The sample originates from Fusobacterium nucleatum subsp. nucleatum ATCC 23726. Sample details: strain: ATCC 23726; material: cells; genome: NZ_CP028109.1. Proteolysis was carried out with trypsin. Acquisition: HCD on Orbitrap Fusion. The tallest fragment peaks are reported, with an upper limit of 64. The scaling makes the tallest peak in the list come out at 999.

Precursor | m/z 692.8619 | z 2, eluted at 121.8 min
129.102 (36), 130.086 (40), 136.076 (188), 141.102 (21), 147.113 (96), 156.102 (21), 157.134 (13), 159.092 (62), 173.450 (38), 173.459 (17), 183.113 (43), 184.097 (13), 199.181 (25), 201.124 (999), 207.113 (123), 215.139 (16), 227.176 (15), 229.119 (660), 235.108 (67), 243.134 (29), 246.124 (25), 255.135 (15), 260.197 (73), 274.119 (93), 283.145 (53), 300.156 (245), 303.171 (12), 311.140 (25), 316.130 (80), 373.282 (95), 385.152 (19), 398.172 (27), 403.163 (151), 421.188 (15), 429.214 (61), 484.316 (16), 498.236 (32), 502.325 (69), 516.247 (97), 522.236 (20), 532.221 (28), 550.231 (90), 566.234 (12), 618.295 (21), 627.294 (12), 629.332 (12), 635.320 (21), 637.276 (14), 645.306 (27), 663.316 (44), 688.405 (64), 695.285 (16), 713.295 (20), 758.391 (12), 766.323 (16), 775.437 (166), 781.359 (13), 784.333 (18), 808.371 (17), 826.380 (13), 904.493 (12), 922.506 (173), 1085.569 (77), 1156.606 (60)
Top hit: DLAYFSWELIK (0.99)
Matched intensity: 88%
Source protein: dTDP-4-dehydrorhamnose reductase (rfbD, D5RFH7)
Taxon: Fusobacterium nucleatum
Observed mass: 1383.709 Da
Residues the ladder does not order: D1-L2
Peak labels: y1-H2O 129.102, y1-NH3 130.086, imm. Y 136.076, y1 147.113, imm. W 159.092, internal LI-CO 199.181, a2 201.124, internal AY-CO 207.113, internal EL-CO 215.139, internal LI 227.176, b2 229.119, internal AY 235.108, internal EL 243.134, internal SW-CO 246.124, y2 260.197, internal SW 274.119, internal YF-CO 283.145, b3 300.156, internal YF 311.140, internal WE 316.130, y3 373.282, internal SWE-H2O 385.152, internal YFS 398.172, internal SWE 403.163, internal FSW 421.188, internal WEL 429.214, y4-H2O 484.316, y4 502.325, internal SWEL 516.247, internal FSWE 550.231, y5 688.405, y6 775.437, y7-H2O 904.493, y7 922.506, y8 1085.569, y9 1156.606